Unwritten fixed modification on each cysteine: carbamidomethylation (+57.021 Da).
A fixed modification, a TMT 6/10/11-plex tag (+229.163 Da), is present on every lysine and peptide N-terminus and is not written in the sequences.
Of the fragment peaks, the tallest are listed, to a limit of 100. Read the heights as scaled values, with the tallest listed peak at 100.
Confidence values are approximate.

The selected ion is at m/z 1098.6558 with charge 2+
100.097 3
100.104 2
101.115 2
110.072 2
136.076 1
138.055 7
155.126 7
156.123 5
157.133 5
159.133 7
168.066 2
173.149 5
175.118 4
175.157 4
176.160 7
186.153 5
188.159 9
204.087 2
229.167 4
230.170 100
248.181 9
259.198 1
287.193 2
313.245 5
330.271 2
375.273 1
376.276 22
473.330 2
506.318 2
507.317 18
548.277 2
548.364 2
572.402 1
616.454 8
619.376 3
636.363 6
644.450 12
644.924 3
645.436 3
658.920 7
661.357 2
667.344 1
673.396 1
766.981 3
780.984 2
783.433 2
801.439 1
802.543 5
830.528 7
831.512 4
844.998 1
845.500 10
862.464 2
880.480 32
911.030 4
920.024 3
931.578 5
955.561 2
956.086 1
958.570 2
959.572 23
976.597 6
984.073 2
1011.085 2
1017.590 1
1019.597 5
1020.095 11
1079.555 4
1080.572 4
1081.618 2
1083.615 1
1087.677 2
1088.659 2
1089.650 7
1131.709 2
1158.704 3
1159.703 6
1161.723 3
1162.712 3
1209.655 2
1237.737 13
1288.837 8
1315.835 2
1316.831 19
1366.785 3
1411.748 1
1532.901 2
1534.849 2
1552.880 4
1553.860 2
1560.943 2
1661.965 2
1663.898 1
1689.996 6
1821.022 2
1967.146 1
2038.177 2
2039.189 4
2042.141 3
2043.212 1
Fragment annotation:
y1 +K	376.276
y2 +M	507.317
y3 +E	636.363
y4 +F	783.433
y5 +P	880.480
y6 +K	1237.737
y6++	619.376
y7 +E	1366.785
y8 +W	1552.880
y9++ +K	955.561
b1 +G	287.193
b2 +K	644.450
b3 +W	830.528
b4 +E	959.572
b5 +K	1316.831
b5++	658.920
b7 +PF	1560.943
b7++	780.984
b8 +E	1689.996
b8++	845.500
b9 +M	1821.022
b9++	911.030
y5-H2O	862.464
y8-H2O	1534.849
a1	259.198
a2	616.454
a3	802.543
a4	931.578
a5	1288.837
prec-H2O++	1089.650
tag ion	230.170
Proposed peptide: GKWEKPFEMK
Confidence: confident
Runners-up: none in contention
Monoisotopic mass: 2195.2948 Da
Error: +1.0 ppm
Backbone bonds with an ion: 9 of 9
From protein: Alpha-1-antiproteinase (SERPINA1, P34955)
Location: 214-223
Protein's organism: Bos taurus
Residues whose order the peaks leave open: none

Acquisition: Biological source: Bos taurus. The sample: material: serum. Digest: trypsin. The mass spectrometer was Q Exactive.